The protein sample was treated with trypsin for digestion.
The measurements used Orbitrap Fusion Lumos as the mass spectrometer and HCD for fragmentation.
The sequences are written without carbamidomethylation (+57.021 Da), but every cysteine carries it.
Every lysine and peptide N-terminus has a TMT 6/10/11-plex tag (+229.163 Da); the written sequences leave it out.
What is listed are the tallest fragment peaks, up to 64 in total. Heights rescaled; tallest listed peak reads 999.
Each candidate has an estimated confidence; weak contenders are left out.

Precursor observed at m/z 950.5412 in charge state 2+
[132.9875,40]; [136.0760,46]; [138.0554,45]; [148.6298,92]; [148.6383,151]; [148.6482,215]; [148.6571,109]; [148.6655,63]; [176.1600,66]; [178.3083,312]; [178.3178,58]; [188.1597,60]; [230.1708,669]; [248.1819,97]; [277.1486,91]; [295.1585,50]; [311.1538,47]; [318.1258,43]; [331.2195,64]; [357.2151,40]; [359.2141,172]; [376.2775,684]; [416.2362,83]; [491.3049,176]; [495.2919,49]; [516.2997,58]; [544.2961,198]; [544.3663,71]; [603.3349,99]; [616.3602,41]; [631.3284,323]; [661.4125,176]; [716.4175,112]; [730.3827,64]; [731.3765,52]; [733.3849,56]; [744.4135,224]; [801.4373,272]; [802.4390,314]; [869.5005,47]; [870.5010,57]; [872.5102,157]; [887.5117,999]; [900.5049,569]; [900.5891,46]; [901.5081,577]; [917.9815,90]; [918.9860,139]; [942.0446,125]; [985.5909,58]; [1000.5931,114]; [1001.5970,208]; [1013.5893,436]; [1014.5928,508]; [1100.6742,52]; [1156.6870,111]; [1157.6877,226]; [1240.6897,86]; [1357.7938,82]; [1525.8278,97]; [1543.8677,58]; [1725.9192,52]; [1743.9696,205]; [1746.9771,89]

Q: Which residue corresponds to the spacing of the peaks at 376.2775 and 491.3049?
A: The step is 115.0274; aspartate (D) has residue mass 115.0269 and matches it.

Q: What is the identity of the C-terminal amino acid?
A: Lysine, symbol K.

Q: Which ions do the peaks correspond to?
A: {"376.2775": "y1", "491.3049": "y2", "661.4125": "y4", "887.5117": "y6", "1000.5931": "y7", "1156.6870": "y9", "359.2141": "b1", "416.2362": "b2", "544.2961": "b3", "631.3284": "b4", "744.4135": "b5", "801.4373": "b6", "900.5049": "b7", "1013.5893": "b8", "869.5005": "y6-H2O", "331.2195": "a1", "516.2997": "a3", "603.3349": "a4", "716.4175": "a5", "872.5102": "a7", "985.5909": "a8", "942.0446": "p-NH3^2", "357.2151": "internal SIGV", "230.1708": "cleaved tag", "901.5081": "b7 13C", "1014.5928": "b8 13C"}

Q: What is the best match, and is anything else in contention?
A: EGQSIGVIPEGIDK 99%